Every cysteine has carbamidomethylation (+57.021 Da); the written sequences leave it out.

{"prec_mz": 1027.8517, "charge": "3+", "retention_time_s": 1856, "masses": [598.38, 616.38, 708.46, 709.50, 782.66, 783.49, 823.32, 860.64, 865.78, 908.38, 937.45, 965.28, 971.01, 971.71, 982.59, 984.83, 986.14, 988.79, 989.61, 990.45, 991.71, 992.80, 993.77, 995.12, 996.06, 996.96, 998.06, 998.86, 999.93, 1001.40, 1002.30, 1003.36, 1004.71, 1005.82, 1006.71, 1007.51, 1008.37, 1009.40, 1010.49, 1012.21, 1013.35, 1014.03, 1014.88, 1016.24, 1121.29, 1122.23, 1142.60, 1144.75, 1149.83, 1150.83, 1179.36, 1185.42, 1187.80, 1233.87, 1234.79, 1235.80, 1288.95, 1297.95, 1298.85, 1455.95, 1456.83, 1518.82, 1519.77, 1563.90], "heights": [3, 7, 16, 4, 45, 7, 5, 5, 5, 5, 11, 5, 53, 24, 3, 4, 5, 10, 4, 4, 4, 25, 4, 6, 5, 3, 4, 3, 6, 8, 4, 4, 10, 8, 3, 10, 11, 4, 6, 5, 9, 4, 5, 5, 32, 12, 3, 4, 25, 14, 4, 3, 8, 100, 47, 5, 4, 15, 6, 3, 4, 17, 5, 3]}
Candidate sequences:
1. [+43.0058]-QTSQQPAGPPAQQRPPPQGGPPQPGPGPQR 35%
Neutral mass: 3080.533 Da
Peak assignments:
708.46  y7
1144.75  y12
1563.90  y16
782.66  y16^2
860.64  y17^2
988.79  y19^2
1121.29  y22^2
1149.83  y23^2
1185.42  y24^2
1233.87  y25^2
1297.95  y26^2
937.45  y28^3
1455.95  y29^2
971.01  y29^3
616.38  b5
1518.82  b14
998.06  b19^2
1187.80  b23^2
598.38  b5-H2O
1007.51  a10
709.50  y7 iso1
1519.77  b14 iso1

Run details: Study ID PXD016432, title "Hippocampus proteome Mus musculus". Species sampled: Mus musculus. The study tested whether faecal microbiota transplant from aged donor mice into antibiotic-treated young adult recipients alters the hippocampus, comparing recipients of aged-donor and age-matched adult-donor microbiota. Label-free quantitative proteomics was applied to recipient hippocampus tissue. Peptides were produced with trypsin as the protease. Fragment spectra were generated by CID and measured on Orbitrap Fusion ETD. Fragment tolerance: 0.5 m/z.